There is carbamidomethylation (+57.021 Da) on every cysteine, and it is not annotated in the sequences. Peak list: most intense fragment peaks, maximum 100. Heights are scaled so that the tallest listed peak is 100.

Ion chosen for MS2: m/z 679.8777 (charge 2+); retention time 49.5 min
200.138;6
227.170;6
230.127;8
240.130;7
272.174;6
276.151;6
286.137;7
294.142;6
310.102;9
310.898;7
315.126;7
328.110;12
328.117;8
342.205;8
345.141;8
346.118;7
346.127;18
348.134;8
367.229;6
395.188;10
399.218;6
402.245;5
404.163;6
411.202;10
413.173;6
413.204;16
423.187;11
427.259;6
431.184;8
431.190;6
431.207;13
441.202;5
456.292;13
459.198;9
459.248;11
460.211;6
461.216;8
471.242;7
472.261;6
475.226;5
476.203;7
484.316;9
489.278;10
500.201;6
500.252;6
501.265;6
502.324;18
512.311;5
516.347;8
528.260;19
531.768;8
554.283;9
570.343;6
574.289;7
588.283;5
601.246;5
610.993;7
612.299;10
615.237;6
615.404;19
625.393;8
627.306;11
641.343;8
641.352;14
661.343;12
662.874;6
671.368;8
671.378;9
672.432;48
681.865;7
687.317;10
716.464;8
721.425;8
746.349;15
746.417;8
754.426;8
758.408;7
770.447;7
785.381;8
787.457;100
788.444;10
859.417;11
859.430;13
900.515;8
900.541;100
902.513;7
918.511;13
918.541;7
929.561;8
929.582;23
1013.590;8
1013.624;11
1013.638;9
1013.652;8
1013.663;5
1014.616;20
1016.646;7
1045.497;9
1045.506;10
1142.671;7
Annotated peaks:
ion	m/z
y2	276.151
b3-H2O	328.117
int. IID	342.205
b3	346.127
b4-H2O	441.202
int. EIID	471.242
y4-H2O	484.316
y4	502.324
b5-H2O	554.283
y5	615.404
p-NH3++	671.368
y6	672.432
b6	687.317
y7	787.457
y8	900.541
y9	1013.624
y10	1142.671
Ranking:
1) ESEIIDGIILEK | very high, 99%
Molecular formula: C60H103N13O22
Theoretical neutral mass: 1357.7341 Da
Intensity explained: 35%
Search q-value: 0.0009
Organism: Candidatus Lokiarchaeum
Precursor neutral mass: 1357.741 Da
Order not shown by the fragments: E1-S2, E11-K12

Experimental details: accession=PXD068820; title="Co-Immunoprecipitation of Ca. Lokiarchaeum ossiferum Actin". Organism(s): Candidatus Lokiarchaeum ossiferum. Experimental condition: material: formaldehyde-crosslinked cell lysate; treatment: IgG beads (control); extract: immunoprecipitation, on-bead digest. Cleavage enzyme: trypsin. Measurements were performed with timsTOF HT as the instrument.